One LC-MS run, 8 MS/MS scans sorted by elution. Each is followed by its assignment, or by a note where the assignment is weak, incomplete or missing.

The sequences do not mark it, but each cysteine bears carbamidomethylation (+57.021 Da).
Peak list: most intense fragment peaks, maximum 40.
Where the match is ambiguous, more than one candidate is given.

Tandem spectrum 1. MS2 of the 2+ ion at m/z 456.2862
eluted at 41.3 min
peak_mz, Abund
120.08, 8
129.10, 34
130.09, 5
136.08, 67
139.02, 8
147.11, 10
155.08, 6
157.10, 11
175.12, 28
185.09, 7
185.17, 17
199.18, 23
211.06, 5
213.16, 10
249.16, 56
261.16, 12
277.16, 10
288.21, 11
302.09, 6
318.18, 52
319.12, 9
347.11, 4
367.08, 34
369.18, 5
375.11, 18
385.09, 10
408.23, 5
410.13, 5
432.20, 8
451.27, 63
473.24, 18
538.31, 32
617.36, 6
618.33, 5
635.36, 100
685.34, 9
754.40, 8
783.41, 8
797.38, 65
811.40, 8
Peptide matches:
1. VIILPN(+0.98)NK | 50%
Peak identities:
ion	m/z
y1+	147.11
y2+	261.16
y4+	473.24
b2+	213.16
y1-NH3+	130.09
a2+	185.17

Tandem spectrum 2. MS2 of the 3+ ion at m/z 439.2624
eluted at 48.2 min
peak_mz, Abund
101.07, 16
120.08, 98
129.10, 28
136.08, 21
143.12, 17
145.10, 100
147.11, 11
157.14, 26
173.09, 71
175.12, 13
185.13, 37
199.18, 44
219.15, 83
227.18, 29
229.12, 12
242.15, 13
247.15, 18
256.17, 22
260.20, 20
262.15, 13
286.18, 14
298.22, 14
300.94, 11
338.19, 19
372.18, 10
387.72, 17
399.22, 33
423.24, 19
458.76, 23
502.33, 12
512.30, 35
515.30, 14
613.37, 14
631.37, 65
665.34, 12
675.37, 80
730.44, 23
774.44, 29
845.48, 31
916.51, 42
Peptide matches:
1. TAILAAVYLHSR with an M+1 precursor | 99%
PTMs: none
Molecular formula: C60H99N17O16
Protein match: ADP-dependent (S)-NAD(P)H-hydrate dehydratase (nnrD, A0AAW8RDM8)
Organism: Carnobacterium divergens
Order not shown by the fragments: T1-A2
Peak identities:
ion	m/z
y1+	175.12
y2+	262.15
y3+	399.22
y4+	512.30
y5+	675.37
y5++	338.19
y6+	774.44
y6++	387.72
y7+	845.48
y7++	423.24
y8+	916.51
y8++	458.76
y9++	515.30
b2+	173.09
b3+	286.18
a2+	145.10
int. AI-CO	157.14
int. AI	185.13
int. IL-CO	199.18
int. IL	227.18
int. AAV	242.15
int. LAA	256.17
int. AIL	298.22
Y immonium	136.08

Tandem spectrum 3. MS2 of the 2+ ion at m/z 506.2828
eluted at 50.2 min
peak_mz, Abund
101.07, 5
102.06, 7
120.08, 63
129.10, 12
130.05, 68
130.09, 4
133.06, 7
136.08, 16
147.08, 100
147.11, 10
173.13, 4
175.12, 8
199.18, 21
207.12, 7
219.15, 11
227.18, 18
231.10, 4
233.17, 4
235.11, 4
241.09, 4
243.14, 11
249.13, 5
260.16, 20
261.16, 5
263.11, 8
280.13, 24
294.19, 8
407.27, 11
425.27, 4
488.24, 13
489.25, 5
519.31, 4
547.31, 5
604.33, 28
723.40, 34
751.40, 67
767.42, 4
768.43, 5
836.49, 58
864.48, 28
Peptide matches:
1. RNYLGFIQ with an M+1 precursor | 95%
PTMs: none
Molecular formula: C47H71N13O12
Protein match: Protein translocase subunit SecY (secY, A0AAW8RD64)
Organism: Carnobacterium divergens
Order not shown by the fragments: R1-L4
Peak identities:
ion	m/z
y1+	147.08
y2+	260.16
b4+	547.31
b5+	604.33
b6+	751.40
b7+	864.48
y1-NH3+	130.05
y2-NH3+	243.14
a4+	519.31
a6+	723.40
a7+	836.49
int. FI-CO	233.17
int. FI	261.16
Q immonium	101.07
F immonium	120.08
Y immonium	136.08

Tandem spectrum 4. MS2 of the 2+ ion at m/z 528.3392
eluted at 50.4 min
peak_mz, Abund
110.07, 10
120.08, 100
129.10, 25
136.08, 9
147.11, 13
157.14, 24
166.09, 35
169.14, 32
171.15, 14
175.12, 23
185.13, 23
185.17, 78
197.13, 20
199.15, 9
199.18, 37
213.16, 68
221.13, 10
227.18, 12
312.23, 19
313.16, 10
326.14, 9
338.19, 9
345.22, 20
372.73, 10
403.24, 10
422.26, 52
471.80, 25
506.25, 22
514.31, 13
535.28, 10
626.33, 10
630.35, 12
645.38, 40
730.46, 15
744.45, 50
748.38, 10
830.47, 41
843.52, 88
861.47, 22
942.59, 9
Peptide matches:
1. IVVVNKIDR | 99%
PTMs: none
Molecular formula: C47H86N14O13
Order not shown by the fragments: N5-K6, I7-D8
Peak identities:
ion	m/z
y1+	175.12
y3+	403.24
y5+	645.38
y6+	744.45
y6++	372.73
y7+	843.52
y7++	422.26
y8+	942.59
y8++	471.80
b2+	213.16
b3+	312.23
y4-NH3+	514.31
a2+	185.17
int. VV-CO	171.15
int. VV	199.15

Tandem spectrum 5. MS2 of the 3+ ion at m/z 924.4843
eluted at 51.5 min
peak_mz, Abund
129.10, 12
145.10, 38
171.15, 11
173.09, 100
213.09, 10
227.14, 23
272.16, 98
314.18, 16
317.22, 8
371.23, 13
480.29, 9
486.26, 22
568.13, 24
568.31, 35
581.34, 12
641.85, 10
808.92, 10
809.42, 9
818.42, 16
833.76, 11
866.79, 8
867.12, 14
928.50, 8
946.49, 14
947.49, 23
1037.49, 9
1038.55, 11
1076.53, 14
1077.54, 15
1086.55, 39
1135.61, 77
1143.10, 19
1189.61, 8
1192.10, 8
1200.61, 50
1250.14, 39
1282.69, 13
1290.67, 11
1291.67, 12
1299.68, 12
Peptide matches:
1. TAVVDISNDAMKDKFPGGETLTYGLK with an M+1 precursor | 90%
PTMs: none
Molecular formula: C122H196N30O41S
Order not shown by the fragments: T1-A2, S7-D9, A10-K14, G17-L21, G24-K26
Peak identities:
ion	m/z
y3+	317.22
y4+	480.29
y5+	581.34
y10+	1038.55
y11+	1135.61
y11++	568.31
y12+	1282.69
y12++	641.85
y17++	928.50
y20++	1086.55
y21++	1143.10
y22++	1200.61
y23++	1250.14
y23+++	833.76
y24++	1299.68
y24+++	866.79
b2+	173.09
b3+	272.16
b4+	371.23
b5+	486.26
b15++	818.42
y1-H2O+	129.10
y20-H2O++	1077.54
y22-NH3++	1192.10
y24-H2O++	1290.67
b15-H2O++	809.42
a2+	145.10
int. VVD	314.18
y24+++ isotope	867.12

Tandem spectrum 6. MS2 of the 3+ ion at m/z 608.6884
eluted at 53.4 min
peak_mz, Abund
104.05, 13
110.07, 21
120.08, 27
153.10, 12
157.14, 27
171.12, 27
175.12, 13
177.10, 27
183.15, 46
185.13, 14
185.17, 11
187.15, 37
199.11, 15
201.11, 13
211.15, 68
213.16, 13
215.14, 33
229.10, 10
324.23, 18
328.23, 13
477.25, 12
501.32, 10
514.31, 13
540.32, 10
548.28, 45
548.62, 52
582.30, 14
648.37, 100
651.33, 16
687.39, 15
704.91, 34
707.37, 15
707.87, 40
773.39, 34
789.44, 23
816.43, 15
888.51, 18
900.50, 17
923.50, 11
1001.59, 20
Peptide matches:
1. GFPLLPIANPAKENVSR with an M+1 precursor | 45%
Peak identities:
ion	m/z
y1+	175.12
y8+	900.50
y12++	648.37
y13++	704.91
b16-NH3++	816.43
a2+	177.10
F immonium	120.08

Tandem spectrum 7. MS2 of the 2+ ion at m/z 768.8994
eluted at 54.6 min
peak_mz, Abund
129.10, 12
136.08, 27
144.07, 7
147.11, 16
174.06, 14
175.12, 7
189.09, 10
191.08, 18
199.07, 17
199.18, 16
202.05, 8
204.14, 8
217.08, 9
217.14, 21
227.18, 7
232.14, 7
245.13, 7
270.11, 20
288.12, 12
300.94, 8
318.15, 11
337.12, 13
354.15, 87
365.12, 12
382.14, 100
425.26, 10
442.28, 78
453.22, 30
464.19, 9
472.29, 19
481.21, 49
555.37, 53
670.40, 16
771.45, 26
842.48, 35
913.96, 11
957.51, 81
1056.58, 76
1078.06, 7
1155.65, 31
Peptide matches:
1. W(+31.99)YVVDATDIPLGR | 90%
PTMs: dioxidation on W1
Molecular formula: C70H105N17O22
Order not shown by the fragments: W1-Y2, P10-L11
Peak identities:
ion	m/z
y1+	175.12
y2+	232.14
y4+	442.28
y5+	555.37
y6+	670.40
y7+	771.45
y8+	842.48
y9+	957.51
y10+	1056.58
y11+	1155.65
b2+	382.14
b3+	481.21
y4-NH3+	425.26
a1+	191.08
a2+	354.15
a3+	453.22
int. TD-CO	189.09
int. TD-H2O	199.07
int. TD	217.08
int. DAT-H2O	270.11
int. DAT	288.12
Y immonium	136.08

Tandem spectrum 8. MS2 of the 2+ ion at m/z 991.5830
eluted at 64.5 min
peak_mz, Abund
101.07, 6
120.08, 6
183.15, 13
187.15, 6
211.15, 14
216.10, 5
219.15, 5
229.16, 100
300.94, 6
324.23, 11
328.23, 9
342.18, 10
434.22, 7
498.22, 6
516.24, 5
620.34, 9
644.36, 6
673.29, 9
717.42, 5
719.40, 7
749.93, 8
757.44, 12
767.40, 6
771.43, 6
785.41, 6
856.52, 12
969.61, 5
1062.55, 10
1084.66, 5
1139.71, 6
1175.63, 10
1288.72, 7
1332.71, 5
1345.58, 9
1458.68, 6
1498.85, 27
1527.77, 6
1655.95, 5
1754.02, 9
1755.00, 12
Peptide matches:
1. TLDGEVGILPQHAPIIVPL | 90%
PTMs: none
Molecular formula: C92H152N22O26
Protein match: ATP synthase epsilon chain (atpC, A0AAW8R7V2)
Organism: Carnobacterium divergens
Order not shown by the fragments: T1-E5, V6-I8, P10-I15, P18-L19
Peak identities:
ion	m/z
y2+	229.16
y3+	328.23
y10+	1084.66
b5+	516.24
b8+	785.41
b15++	771.43
b17+	1754.02
y2-H2O+	211.15
b5-H2O+	498.22
b8-H2O+	767.40
a2+	187.15
int. ILP	324.23
int. PQHA	434.22
int. PQHAPI	644.36
Q immonium	101.07

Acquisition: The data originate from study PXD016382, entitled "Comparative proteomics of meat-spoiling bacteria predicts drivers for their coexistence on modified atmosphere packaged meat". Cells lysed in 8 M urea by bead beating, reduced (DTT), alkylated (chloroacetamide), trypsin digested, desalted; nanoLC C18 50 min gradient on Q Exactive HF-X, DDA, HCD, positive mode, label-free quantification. Sample conditions: material: bacterial cells; medium: meat simulation medium; time: exponential growth phase. The sample was digested using trypsin. The fragmentation method was HCD, and the measurements were made on Q Exactive HF-X.